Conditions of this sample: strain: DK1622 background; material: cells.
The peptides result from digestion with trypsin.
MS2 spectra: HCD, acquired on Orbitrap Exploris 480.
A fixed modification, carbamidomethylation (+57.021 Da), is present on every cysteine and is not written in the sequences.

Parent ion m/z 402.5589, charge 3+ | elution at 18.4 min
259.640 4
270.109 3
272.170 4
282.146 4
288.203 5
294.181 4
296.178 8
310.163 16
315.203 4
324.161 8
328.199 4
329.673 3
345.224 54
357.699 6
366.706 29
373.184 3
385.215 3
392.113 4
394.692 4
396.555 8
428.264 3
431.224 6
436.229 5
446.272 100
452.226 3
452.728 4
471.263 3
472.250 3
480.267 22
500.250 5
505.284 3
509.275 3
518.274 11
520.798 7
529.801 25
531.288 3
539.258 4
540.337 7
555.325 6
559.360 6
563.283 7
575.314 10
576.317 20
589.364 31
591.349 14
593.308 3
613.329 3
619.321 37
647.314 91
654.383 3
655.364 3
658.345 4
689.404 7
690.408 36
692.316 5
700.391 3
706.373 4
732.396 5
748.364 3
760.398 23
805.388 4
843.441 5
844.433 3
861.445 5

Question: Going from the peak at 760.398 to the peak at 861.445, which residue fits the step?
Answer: The gap is 101.047, which matches threonine (T), residue mass 101.048.

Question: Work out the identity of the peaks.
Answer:
345.224  y3 +IGR
446.272  y4 +T
559.360  y5 +I
480.267  y8²⁺ +RDE
529.801  y9²⁺ +V
518.274  b4
259.640  b4²⁺
647.314  b5 +E
324.161  b5²⁺
760.398  b6 +I
861.445  b7 +T
431.224  b7²⁺
328.199  y3-NH3
428.264  y4-H2O
471.263  y8-H2O²⁺
520.798  y9-H2O²⁺
843.441  b7-H2O
619.321  a5
396.555  precursor-H2O³⁺

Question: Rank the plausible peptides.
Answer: FVRDEITIGR
Conf.: confident

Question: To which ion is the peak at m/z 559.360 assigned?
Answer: You are looking at y5 at m/z 559.360, which corresponds to the last 5 residues (ITIGR), charge 1+.

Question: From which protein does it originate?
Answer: FHA domain/tetratricopeptide repeat protein (MXAN_5591, Q1D0U3), residues 18 to 27.